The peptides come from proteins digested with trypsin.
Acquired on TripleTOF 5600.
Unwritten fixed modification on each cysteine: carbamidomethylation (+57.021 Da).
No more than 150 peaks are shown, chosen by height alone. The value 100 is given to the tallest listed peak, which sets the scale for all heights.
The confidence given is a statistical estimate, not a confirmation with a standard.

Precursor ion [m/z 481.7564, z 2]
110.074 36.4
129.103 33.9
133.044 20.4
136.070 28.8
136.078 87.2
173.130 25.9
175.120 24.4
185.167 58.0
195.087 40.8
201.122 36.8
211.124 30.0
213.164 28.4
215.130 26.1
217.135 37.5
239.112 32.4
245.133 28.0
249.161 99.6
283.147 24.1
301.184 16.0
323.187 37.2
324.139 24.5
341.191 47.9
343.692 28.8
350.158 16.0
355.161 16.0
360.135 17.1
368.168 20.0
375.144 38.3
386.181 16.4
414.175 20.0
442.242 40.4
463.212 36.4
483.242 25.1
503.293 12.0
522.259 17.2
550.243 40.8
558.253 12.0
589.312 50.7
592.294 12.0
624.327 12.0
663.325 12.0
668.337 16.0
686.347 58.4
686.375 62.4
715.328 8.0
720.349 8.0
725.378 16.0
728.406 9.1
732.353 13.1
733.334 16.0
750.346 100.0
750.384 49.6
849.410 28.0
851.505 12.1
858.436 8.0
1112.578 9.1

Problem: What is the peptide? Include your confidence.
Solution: LVSLSACGR (0.99)

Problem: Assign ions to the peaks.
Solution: y1 (175.12), y4 (463.21), y5 (550.24), y6 (663.33), y7 (750.35), y8 (849.41), b2 (213.16), y3-NH3 (375.14), y7-H2O (732.35), y7-NH3 (733.33), a2 (185.17), immonium C(cam) (133.04)